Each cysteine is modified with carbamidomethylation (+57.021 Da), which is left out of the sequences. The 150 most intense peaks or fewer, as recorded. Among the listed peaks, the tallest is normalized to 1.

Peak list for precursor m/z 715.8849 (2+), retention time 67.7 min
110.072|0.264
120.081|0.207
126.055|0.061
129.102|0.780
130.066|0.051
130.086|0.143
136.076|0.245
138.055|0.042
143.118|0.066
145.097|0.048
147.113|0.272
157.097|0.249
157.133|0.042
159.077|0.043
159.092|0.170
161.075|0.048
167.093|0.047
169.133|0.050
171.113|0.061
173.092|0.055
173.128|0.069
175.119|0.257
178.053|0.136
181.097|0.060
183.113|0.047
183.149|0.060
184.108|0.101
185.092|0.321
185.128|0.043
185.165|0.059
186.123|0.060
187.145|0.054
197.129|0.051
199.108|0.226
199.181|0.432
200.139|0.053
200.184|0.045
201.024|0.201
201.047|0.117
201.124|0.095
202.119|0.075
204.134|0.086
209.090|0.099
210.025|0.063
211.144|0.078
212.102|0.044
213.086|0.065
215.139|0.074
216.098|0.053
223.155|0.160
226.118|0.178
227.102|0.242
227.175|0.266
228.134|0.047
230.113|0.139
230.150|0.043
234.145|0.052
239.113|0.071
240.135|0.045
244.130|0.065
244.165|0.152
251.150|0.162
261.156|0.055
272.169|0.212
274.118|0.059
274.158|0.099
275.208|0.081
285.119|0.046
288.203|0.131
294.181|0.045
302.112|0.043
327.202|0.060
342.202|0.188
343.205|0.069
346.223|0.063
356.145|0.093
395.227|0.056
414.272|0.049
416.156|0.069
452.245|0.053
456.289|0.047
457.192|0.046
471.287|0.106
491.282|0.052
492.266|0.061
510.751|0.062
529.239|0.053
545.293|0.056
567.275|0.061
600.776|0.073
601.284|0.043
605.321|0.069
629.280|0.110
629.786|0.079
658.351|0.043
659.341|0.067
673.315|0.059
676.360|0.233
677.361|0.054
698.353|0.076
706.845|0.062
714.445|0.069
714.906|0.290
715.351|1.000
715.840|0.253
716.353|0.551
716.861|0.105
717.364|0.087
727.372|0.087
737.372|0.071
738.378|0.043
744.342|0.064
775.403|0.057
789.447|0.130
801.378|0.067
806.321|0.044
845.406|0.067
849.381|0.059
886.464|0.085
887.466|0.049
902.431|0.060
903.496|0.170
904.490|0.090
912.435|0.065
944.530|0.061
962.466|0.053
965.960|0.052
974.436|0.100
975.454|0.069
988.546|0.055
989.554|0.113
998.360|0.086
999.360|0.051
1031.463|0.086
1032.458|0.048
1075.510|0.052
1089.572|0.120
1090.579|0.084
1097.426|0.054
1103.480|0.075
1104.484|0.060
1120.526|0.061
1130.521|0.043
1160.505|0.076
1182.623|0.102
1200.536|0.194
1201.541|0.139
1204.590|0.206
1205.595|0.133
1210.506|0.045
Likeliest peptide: ILDWNIANTDKK (very high, 99%)
Monoisotopic mass: 1429.7565 Da
Matched intensity: 26%
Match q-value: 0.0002
Protein: Transaldolase (GEV33_006902, A0A8J6LBL0)
Position in protein: 193-204
Taxon: Tenebrio molitor
Observed mass: 1429.755 Da
Residues the ladder does not order: T9-D10
Peak labels: y1 at 147.113, y2 at 275.208, y4 at 491.282, y5 at 605.321, y6 at 676.360, y7 at 789.447, y7^2 at 395.227, y8 at 903.496, y8^2 at 452.245, y9 at 1089.572, y9^2 at 545.293, y10 at 1204.590, y11^2 at 659.341, b2 at 227.175, b3 at 342.202, y1-H2O at 129.102, y1-NH3 at 130.086, y6-H2O at 658.351, y8-NH3 at 886.464, a2 at 199.181, internal DWN at 416.156, internal LDWN at 529.239, imm W at 159.092, a2 13C at 200.184, b3 13C at 343.205, y6 13C at 677.361, y8-NH3 13C at 887.466, y9 13C at 1090.579, y10 13C at 1205.595

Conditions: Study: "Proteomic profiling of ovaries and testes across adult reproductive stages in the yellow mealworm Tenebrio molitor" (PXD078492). The sample comes from Tenebrio molitor. Sample conditions: material: ovary; time: 1 days post-eclosion. The protease used was trypsin. Tandem mass spectra were obtained on Q Exactive HF by means of HCD fragmentation.